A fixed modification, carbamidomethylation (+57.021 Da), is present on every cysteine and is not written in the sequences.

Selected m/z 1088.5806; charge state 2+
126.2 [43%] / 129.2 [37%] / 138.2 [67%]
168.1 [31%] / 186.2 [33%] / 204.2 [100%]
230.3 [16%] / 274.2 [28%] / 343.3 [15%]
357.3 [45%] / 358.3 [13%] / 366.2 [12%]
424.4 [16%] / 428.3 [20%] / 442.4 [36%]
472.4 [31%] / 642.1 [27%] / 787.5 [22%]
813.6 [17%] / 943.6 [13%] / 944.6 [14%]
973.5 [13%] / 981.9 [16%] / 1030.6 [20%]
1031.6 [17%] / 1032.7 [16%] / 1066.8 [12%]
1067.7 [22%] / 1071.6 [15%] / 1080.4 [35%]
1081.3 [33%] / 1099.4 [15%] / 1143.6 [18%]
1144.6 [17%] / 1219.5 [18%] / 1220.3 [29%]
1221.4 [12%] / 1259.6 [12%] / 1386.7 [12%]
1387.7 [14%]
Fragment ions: 129.2 [y1-18], 343.3 [b3], 357.3 [y3], 358.3 [y3+i], 424.4 [b4-18], 428.3 [y4], 442.4 [b4], 787.5 [y7], 943.6 [y9], 981.9 [y19^2], 1030.6 [y10], 1143.6 [y11], 1386.7 [y14]
Candidates, best first:
1. ITKVFSNGADLSGVTEEAPLK (prob. 0.99)
Mods: none
Formula: C96H158N24O33
Theoretical neutral mass: 2175.1423 Da
Mass error: +2.0 ppm
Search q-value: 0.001
From protein: Alpha-1-antitrypsin (SERPINA1, P01009)
Position in protein: 332-352
Organism: Homo sapiens
Measured neutral mass: 2175.147 Da
Peptide ends: one end was not made by the enzyme

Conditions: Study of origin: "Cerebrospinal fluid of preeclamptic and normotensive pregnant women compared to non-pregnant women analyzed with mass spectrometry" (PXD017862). This one is from Homo sapiens. Sample conditions: material: cerebrospinal fluid. Protease for the digest: trypsin. For these measurements the instrument was Orbitrap Fusion Lumos and fragmentation was done by HCD. Fragments were measured at unit resolution, so match them within 0.5 m/z.